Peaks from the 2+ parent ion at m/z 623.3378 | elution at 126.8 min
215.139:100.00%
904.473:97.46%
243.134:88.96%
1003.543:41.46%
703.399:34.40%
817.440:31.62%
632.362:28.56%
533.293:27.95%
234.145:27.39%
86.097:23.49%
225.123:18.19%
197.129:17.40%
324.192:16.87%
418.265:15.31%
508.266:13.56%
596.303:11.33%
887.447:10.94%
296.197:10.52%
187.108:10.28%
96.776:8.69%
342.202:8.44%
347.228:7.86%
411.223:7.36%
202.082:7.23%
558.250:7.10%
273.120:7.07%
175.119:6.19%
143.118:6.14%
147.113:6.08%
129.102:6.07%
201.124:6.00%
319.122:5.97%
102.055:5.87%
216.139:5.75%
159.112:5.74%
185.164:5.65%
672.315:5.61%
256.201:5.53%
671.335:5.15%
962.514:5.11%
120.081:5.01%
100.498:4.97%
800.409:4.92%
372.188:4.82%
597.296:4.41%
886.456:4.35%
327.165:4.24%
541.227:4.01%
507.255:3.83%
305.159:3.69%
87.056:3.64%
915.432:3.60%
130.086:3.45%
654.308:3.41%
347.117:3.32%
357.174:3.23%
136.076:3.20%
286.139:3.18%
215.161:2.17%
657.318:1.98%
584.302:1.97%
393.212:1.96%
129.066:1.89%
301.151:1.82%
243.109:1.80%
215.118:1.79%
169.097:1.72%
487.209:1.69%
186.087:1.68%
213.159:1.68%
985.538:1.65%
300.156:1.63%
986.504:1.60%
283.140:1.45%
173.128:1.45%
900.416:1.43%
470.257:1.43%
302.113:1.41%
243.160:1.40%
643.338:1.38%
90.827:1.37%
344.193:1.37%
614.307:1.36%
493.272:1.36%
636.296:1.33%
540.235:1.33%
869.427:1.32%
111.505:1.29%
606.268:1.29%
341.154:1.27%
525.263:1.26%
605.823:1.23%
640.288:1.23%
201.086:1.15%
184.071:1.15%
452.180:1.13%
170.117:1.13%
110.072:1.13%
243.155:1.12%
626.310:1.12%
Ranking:
- ELVSNAVDAISK	99%
Chemical formula: C53H92N14O20; Calculated mass: 1244.6612 Da; Error: -0.1 ppm; Matched intensity: 80%; Observed mass: 1244.661 Da; Order taken from the database: E1-L2
Labelled peaks: y1 (147.113), y2 (234.145), y3 (347.228), y4 (418.265), y5 (533.293), y6 (632.362), y7 (703.399), y8 (817.440), y9 (904.473), y10 (1003.543), b2 (243.134), b3 (342.202), y1-H2O (129.102), y1-NH3 (130.086), y8-NH3 (800.409), y9-H2O (886.456), y9-NH3 (887.447), y10-H2O (985.538), y10-H2O(2+) (493.272), b2-H2O (225.123), b3-H2O (324.192), b4-H2O (411.223), b5-H2O (525.263), b6-H2O (596.303), a1 (102.055), a2 (215.139), int VS-CO (159.112), int VS-H2O (169.097), int IS-CO (173.128), int SN-H2O (184.071), int LV-CO (185.164), int NA (186.087), int VS (187.108), int IS (201.124), int SN (202.082), int LV (213.159), int SNA (273.120), int VSN-H2O (283.140), int AVD (286.139), int DAI (300.156), int VSN (301.151), int AVDA (357.174), int VSNA (372.188), imm. L/I (86.097), imm. N (87.056), a2 isotope (216.139), b6-H2O isotope (597.296)

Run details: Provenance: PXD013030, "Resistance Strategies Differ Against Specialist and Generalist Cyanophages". Conditions of this sample: organism: Synechococcus; treatment: cyanophage infection. Proteolysis was carried out with trypsin. Note that the data were acquired on Q Exactive with HCD fragmentation.